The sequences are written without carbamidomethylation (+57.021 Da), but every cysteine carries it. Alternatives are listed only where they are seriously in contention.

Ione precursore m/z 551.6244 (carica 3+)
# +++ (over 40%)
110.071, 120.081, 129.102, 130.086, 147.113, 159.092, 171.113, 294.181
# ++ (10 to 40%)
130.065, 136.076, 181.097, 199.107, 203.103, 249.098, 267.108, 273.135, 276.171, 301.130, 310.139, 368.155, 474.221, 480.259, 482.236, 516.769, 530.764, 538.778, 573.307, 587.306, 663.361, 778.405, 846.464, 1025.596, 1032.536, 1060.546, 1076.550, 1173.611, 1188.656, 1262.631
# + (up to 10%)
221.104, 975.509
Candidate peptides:
- PTEHYYRLLWFK [0.99]
Elemental formula: C82H113N19O18
Theoretical neutral mass: 1651.8511 Da
Error: +0.2 ppm
Bonds covered: 10 of 11
Annotation: 120.081 imm(F) | 159.092 imm(W) | 129.102 y1-H2O | 147.113 y1 | 130.086 y1-NH3 | 294.181 y2 | 110.071 imm(H) | 171.113 a2 | 663.361 y9++ | 474.221 b7++ | 530.764 b8++ | 1188.656 y8 | 587.306 b9++ | 368.155 internal-TEH | 1025.596 y7 | 267.108 internal-EH | 480.259 y3 | 778.405 y11++ | 181.097 b2-H2O | 199.107 b2 | 249.098 internal-EH-H2O | 273.135 internal-HY-CO | 1173.611 b9 | 301.130 internal-HY | 136.076 imm(Y) | 310.139 b3-H2O | 276.171 y2-H2O

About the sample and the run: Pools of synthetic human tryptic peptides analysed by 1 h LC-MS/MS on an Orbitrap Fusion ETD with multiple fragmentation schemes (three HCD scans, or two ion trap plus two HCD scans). Experimental condition: run type: standard. Fragmentation method: HCD. Source: synthetic peptides.